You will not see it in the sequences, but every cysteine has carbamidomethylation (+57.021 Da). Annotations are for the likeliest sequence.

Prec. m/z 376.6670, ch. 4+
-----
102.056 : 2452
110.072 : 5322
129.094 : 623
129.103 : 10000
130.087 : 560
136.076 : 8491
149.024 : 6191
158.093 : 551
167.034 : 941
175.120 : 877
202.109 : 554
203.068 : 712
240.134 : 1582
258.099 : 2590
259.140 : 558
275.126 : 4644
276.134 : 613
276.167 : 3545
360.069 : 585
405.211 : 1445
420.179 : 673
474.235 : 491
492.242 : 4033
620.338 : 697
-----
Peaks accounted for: y1 +R at 175.12; y2 +T at 276.17; y3 +E at 405.21; y4 +S at 492.24; y5 +K at 620.34; b2 +HH at 275.13; y1-NH3 at 158.09; y2-NH3 at 259.14; y4-H2O at 474.24; b3-H2O at 420.18; int(DS) at 203.07; imm E at 102.06; imm H at 110.07; imm Y at 136.08
Shortlist: {"HHYDSDEKSETR": 0.99}
Chemical formula: C61H90N20O25
Bonds covered: 6 of 11
Protein's organism: Homo sapiens
Observed mass: 1502.639 Da
Order not shown by the fragments: Y3-E7

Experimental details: Species sampled: Homo sapiens. Digestion: trypsin. Fragment spectra were generated by HCD and measured on Orbitrap Fusion Lumos.